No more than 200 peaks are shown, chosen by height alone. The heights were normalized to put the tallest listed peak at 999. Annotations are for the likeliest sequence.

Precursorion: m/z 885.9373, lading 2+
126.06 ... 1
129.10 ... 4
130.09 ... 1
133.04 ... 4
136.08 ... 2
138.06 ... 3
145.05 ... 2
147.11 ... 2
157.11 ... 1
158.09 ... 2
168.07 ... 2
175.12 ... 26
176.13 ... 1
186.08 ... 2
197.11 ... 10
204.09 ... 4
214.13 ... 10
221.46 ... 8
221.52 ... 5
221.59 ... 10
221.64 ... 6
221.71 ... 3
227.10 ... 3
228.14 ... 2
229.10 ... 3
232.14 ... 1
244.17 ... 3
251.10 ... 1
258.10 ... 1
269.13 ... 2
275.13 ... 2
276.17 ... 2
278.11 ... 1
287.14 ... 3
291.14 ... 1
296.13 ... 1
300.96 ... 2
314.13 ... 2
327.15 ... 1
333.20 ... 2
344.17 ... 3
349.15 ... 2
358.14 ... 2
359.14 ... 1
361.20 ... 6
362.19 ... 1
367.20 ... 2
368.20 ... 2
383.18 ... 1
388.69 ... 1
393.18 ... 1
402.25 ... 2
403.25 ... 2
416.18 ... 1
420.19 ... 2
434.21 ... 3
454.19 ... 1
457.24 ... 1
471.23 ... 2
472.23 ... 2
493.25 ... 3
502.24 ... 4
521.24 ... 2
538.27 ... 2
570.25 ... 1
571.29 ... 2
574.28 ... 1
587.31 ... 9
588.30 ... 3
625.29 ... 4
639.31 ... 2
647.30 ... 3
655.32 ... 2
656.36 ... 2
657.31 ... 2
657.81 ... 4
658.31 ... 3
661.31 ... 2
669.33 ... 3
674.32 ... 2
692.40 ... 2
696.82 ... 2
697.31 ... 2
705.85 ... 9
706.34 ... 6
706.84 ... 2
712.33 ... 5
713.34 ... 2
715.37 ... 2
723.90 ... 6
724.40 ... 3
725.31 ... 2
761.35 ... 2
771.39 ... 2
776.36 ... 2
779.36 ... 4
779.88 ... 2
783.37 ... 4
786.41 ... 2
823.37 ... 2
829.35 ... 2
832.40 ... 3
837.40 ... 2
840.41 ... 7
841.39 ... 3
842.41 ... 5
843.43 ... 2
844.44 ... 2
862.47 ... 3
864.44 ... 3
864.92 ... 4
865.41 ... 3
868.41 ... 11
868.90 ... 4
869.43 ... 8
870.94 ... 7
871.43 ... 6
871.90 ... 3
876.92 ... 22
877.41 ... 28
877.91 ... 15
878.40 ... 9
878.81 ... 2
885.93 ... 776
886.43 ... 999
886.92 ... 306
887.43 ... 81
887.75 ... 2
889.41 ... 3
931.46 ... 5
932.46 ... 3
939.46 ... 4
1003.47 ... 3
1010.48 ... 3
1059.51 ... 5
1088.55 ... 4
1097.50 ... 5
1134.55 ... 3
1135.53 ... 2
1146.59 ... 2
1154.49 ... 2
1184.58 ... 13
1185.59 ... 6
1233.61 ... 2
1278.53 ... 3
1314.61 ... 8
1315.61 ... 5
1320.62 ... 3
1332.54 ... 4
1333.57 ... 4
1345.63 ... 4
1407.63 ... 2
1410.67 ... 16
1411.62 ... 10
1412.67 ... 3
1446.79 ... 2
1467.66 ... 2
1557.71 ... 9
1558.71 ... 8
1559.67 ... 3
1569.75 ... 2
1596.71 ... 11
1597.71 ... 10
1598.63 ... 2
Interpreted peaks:
- y1-18, 157.11
- y1-17, 158.09
- y1, 175.12
- y1 isotope, 176.13
- b2-17, 197.11
- b2, 214.13
- internal-PES-18, 296.13
- internal-PES, 314.13
- a3, 333.20
- b3-17, 344.17
- b3, 361.20
- y3-17, 434.21
- y4-17, 521.24
- y4, 538.27
- b5, 587.31
- y5, 625.29
- y12^2+, 657.31
- b6, 674.32
- y13-18^2+, 696.82
- y13-17^2+, 697.31
- y6, 712.33
- b7, 761.35
- y14^2+, 779.36
- y7-17, 823.37
- b8, 832.40
- p-18^2+, 876.92
- p-17^2+, 877.41
- p-17^2+ isotope, 877.91
- p^2+, 885.93
- p^2+ isotope, 886.43
- b9, 931.46
- b9 isotope, 932.46
- y8, 939.46
- y9, 1010.48
- b10, 1059.51
- y11, 1184.58
- y11 isotope, 1185.59
- b12, 1233.61
- b13, 1320.62
- y13, 1410.67
- b14, 1467.66
- y14, 1557.71
- y14 isotope, 1558.71
- b15, 1596.71
- b15 isotope, 1597.71
Candidate: GRFPESSAVQSSSFER
Match confidence: secure
Modifications: none | Calculated monoisotopic mass: 1769.8333 Da | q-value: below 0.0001 | From protein: SAFB-like transcription modulator (SLTM, Q9NWH9) | Residues: 777-792 | Neutral mass: 1769.860 Da | Stretches of unproven order: G1-R2

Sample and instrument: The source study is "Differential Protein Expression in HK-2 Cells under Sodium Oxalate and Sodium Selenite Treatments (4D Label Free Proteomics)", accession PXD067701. Sample origin: Homo sapiens. Recorded for this sample: strain: HK-2; material: cells; treatment: sodium oxalate. The peptides come from proteins digested with trypsin. Mass spectrometer: Q Exactive. Fragmentation method: HCD.